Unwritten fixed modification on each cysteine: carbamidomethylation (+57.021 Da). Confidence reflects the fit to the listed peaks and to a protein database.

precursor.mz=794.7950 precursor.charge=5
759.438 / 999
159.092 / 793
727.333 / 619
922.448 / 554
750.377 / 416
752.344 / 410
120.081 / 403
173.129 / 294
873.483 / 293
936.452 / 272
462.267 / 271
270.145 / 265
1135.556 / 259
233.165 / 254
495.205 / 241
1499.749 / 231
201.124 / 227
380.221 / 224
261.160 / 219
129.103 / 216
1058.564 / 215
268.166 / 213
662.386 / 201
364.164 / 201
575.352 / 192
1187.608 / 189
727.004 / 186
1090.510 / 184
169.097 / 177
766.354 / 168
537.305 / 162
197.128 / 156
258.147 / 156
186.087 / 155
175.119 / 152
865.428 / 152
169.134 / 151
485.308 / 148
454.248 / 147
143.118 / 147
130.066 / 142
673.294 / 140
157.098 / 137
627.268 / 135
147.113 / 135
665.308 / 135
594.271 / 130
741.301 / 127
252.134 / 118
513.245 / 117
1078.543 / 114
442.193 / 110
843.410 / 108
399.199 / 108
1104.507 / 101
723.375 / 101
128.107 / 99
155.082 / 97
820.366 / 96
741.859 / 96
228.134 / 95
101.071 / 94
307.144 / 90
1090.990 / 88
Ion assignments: 101.07 is imm. Q, 120.08 is imm. F, 159.09 is imm. W, 175.12 is y1, 233.17 is a2, 252.13 is internal PAT-H2O, 261.16 is b2, 268.17 is internal VPA, 270.15 is internal PAT, 380.22 is y7 2+, 399.20 is internal ANNV, 442.19 is internal PSQE, 454.25 is internal PVAW, 462.27 is y4, 537.31 is internal PATPVA, 575.35 is y5, 662.39 is y6, 741.86 is y14-NH3 2+, 750.38 is y14 2+, 759.44 is y7, 843.41 is y15 2+, 873.48 is y8, 1058.56 is y10, 1104.51 is b10-H2O, 1187.61 is y11, 1499.75 is y14
Match: LFATEATSDWLNANNVPATPVAWPSQEGQNPSLSSIR at M+1
P(correct): 80%
Lower-ranked matches: none
Observed mass: 3968.939 Da (M+1 peak)

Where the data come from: The analysed material came from Homo sapiens. Sample conditions: material: liver tissue; method: LC-MS/MS, Q Exactive HF. Proteins were cut into peptides with trypsin. MS2 fragmentation method: HCD.